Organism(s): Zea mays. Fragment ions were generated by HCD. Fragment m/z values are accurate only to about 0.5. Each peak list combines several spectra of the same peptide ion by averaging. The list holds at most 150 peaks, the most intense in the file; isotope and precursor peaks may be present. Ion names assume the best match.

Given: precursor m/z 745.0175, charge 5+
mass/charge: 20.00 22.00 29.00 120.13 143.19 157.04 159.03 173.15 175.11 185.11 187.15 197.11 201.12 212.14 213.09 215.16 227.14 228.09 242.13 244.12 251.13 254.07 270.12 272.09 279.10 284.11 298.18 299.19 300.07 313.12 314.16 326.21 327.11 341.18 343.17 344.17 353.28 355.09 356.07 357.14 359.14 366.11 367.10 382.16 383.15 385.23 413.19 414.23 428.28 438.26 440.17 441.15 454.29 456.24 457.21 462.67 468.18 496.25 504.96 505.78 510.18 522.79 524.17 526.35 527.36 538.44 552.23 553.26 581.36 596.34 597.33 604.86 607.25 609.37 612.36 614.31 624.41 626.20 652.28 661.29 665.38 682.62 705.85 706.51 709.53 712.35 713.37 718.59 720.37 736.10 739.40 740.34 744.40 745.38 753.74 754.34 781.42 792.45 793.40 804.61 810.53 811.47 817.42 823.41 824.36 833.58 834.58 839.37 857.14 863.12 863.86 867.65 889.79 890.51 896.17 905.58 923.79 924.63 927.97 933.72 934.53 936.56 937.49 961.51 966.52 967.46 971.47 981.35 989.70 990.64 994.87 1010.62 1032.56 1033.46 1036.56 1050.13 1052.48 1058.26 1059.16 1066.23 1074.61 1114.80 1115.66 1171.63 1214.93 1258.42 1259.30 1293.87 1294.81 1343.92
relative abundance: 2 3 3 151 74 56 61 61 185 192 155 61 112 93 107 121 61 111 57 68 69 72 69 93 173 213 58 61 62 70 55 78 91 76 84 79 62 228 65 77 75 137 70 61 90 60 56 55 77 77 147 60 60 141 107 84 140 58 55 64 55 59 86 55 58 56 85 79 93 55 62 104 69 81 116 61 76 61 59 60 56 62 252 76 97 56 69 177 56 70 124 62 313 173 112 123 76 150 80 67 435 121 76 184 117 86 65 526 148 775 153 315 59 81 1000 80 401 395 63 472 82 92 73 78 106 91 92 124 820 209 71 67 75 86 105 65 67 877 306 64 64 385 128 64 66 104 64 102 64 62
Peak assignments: 175.11 y1, 187.15 a2, 215.16 b2, 272.09 b3, 385.23 b4, 456.24 b5, 468.18 y3, 604.86 y10++, 624.41 b7, 718.59 y12++, 739.40 b8, 740.34 b8 iso1, 792.45 b9-H2O, 793.40 b9-H2O iso1, 839.37 y22+++, 863.12 y23+++, 863.86 b18-H2O++, 867.65 y15++, 896.17 y24+++, 905.58 b10-H2O, 923.79 b10, 933.72 y25+++, 971.47 y26+++, 989.70 y17++, 1033.46 y28+++, 1036.56 b11, 1058.26 y18++, 1114.80 y19++, 1214.93 y21++, 1258.42 y22++, 1293.87 b14 or y23++
Peptide: LTGLAPADAILVASSILHMLNLANLAEEVQIAHRR
ID confidence: high
Molecular formula: C164H278N48O48S; Monoisotopic mass: 3720.0509 Da; From protein: Phosphoenolpyruvate carboxylase 1 (PEP1, P04711); Organism: Zea mays